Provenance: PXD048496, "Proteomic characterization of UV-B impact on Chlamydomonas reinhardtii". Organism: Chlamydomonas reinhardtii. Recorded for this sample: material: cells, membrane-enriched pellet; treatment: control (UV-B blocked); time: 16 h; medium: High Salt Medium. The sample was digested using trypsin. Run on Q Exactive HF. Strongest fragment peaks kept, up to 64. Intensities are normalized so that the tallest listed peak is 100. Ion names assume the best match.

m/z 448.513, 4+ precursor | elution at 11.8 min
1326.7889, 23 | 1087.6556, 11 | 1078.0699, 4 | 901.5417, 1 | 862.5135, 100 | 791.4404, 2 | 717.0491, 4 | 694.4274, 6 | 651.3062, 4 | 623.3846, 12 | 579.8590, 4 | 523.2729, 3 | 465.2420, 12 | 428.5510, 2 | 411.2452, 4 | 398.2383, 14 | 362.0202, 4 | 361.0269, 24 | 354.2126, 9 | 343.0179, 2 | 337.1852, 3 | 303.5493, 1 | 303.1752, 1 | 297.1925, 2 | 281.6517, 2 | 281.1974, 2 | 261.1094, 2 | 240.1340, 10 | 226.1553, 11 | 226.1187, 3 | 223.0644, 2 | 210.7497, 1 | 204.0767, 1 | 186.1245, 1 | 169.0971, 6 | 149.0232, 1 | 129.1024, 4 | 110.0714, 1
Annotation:
- y4+, 398.2383
- y6+ +PK, 623.3846
- y7+ +A, 694.4274
- y9+ +PA, 862.5135
- y11+ +PK, 1087.6556
- y12++ +A, 579.8590
- y14+ +PA, 1326.7889
- b2+ +PA, 169.0971
- b3+ +A, 240.1340
- b4+ +P, 337.1852
- b5+ +Q, 465.2420
- y1-H2O+, 129.1024
- y2-H2O+, 226.1553
- int. PQ, 226.1187
- int. APK, 297.1925
ID: PAAPQPAAPKPAAPKPGPK
Reliability: 99%
PTMs: none
Calculated mass: 1790.0203 Da
Cleavages seen: 10 of 18
From protein: Uncharacterized protein (CHLRE_06g285401v5, A0A2K3DPX1)
Residues: 159-177
Measured neutral mass: 1790.023 Da